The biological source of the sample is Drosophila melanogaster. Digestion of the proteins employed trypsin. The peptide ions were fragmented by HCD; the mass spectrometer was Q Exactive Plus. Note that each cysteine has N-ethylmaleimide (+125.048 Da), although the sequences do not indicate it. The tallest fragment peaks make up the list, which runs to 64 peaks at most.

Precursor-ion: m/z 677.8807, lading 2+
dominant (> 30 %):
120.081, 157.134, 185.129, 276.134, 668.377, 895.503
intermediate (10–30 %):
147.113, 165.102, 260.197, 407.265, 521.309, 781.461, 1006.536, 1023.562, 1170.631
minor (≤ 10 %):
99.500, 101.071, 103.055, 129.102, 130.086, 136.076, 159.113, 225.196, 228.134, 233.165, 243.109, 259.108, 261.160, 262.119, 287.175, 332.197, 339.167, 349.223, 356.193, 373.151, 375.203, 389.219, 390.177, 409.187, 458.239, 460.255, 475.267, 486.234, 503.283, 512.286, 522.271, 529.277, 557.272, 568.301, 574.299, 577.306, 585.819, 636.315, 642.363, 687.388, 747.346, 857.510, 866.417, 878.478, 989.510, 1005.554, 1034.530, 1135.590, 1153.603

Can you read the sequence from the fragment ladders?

Neutral mass 1353.747 Da (precursor m/z 677.8807, 2+).

Beginning at water plus a proton (19.018), read the y ions from the C-terminus:
y1 147.113: +128.095 = K
y2 260.197: +113.084 = L/I
y3 407.265: +147.068 = F
y4 521.309: +114.044 = N
y5 668.377: +147.068 = F
y6 781.461: +113.084 = L/I
y7 895.503: +114.042 = N
y8 1023.562: +128.059 = Q
y9 1170.631: +147.069 = F
From the last y ion up to MH+: 184.12 = a gap (could be A + L/I, in either order)

b ions: N-terminus first, starting mass one proton (1.007):
b2 185.129: +184.122 = a gap (could be A + L/I, in either order)
b3 332.197: +147.068 = F
b4 460.255: +128.058 = Q
b5 574.299: +114.044 = N
b6 687.388: +113.089 = L/I

From these steps alone: [184.122 Da]FQNLFNFLK. Mass does not tell L from I, so L stands for either.

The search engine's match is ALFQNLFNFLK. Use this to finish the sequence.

184.122 Da is AL, whose residues add up to 184.121.
Calculated mass 1353.745 Da; observed 1353.747 Da.

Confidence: 99%
Interpreted peaks: 101.07 is imm(Q), 120.08 is imm(F), 129.10 is y1-H2O, 130.09 is y1-NH3, 147.11 is y1, 157.13 is a2, 185.13 is b2, 228.13 is int(NL), 233.17 is int(LF-CO), 243.11 is int(QN), 260.20 is y2, 261.16 is int(LF), 262.12 is int(FN), 276.13 is int(FQ), 332.20 is b3, 356.19 is int(QNL), 375.20 is int(NLF), 389.22 is int(LFQ), 390.18 is int(FQN), 407.27 is y3, 409.19 is int(FNF), 460.26 is b4, 512.29 is y8++, 521.31 is y4, 522.27 is int(LFNF), 557.27 is b5-NH3, 574.30 is b5, 577.31 is y9-NH3++, 585.82 is y9++, 642.36 is y10++, 668.38 is y5, 687.39 is b6, 781.46 is y6, 878.48 is y7-NH3, 895.50 is y7, 1006.54 is y8-NH3, 1023.56 is y8, 1153.60 is y9-NH3, 1170.63 is y9